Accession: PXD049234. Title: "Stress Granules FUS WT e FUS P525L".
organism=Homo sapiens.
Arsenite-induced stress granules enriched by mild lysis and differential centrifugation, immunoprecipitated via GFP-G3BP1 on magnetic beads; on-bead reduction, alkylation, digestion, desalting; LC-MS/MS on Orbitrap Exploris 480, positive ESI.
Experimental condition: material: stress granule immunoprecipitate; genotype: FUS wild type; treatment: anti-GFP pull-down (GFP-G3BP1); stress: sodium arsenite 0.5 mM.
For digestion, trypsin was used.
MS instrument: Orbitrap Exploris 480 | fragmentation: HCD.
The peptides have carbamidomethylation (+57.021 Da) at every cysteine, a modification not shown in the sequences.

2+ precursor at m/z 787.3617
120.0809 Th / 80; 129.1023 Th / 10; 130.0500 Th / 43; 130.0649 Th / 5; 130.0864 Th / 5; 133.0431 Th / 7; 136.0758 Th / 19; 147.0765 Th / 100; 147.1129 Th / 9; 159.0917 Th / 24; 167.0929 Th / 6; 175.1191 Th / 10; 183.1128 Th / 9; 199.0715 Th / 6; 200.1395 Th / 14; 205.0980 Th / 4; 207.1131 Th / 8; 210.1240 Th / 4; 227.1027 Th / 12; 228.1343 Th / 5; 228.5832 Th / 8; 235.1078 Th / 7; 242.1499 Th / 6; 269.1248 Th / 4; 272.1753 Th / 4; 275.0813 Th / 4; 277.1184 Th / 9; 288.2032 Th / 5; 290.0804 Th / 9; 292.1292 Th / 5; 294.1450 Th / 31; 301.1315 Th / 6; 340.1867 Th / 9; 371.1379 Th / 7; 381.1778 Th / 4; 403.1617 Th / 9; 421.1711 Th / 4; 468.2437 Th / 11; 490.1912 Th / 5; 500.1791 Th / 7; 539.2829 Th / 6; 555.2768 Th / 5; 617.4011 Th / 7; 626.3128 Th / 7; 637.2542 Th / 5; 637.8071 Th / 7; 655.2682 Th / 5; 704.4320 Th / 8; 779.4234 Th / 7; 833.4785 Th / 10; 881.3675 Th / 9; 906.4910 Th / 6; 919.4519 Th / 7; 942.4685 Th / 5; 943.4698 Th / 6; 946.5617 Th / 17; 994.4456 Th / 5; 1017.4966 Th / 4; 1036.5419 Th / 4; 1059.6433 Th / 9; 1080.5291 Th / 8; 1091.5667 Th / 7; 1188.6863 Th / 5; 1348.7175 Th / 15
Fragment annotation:
147.0765	y1
120.0809	imm(F)
130.0500	y1-NH3
294.1450	y2
227.1027	internal-PE
468.2437	internal-PELQ
403.1617	b4-H2O
340.1867	internal-PEL
881.3675	b8
277.1184	y2-NH3
207.1131	internal-FS-CO
626.3128	internal-PELQAS
235.1078	internal-FS
919.4519	y8
242.1499	internal-LQ
539.2829	internal-PELQA
292.1292	b3
994.4456	b9
655.2682	b6
205.0980	b2
421.1711	b4
381.1778	y3
Assignment: FGSEFSPELQASFQ
How sure: very high, 99%
Modified residues: none; Chemical formula: C72H100N16O24; Calculated monoisotopic mass: 1572.7096 Da; Intensity explained: 54%; Bonds covered: 9 of 13; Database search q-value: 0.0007; Source protein: Hemoglobin fetal subunit beta (P02081); Organism: Bos taurus; Observed mass: 1572.709 Da; Termini: one end was not made by the enzyme; Residues whose order the peaks leave open: F1-G2, F5-S6, P7-E8, Q10-A11